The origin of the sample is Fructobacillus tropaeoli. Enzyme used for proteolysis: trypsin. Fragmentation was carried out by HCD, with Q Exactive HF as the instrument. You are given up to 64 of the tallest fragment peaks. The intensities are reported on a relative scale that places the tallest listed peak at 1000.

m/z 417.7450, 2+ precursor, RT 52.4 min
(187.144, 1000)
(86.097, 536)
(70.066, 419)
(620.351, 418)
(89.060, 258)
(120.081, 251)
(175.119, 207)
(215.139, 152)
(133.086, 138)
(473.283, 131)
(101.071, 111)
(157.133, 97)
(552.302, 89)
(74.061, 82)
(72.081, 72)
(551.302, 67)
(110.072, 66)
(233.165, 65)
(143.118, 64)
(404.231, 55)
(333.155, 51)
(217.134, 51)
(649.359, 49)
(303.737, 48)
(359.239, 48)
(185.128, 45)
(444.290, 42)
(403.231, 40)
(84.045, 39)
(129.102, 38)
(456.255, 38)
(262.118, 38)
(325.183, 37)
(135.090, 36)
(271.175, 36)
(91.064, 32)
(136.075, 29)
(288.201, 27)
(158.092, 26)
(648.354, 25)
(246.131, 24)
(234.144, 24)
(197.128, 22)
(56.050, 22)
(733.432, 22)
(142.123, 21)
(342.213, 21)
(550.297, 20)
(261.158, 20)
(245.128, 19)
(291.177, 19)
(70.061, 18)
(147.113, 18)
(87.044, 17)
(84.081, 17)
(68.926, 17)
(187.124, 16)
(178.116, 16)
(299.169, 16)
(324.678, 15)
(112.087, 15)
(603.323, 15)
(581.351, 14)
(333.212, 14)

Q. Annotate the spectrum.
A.
175.119: y1 +R
288.201: y2 +I
359.239: y3 +A
473.283: y4 +N
620.351: y5 +F
733.432: y6 +L
215.139: b2 +TL
158.092: y1-NH3
271.175: y2-NH3
342.213: y3-NH3
456.255: y4-NH3
603.323: y5-NH3
197.128: b2-H2O
74.061: a1
187.144: a2
157.133: int(AI-CO)
185.128: int(AI)
233.165: int(LF-CO)
261.158: int(LF)
262.118: int(FN)
299.169: int(NAI)
333.155: int(FNA)
86.097: immonium L/I
112.087: immonium R-NH3
120.081: immonium F

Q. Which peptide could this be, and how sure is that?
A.
* TLFNAIR | 99%

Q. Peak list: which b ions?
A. b2.

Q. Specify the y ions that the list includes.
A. y1, y2, y3, y4, y5 and y6.

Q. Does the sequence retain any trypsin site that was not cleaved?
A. None were missed.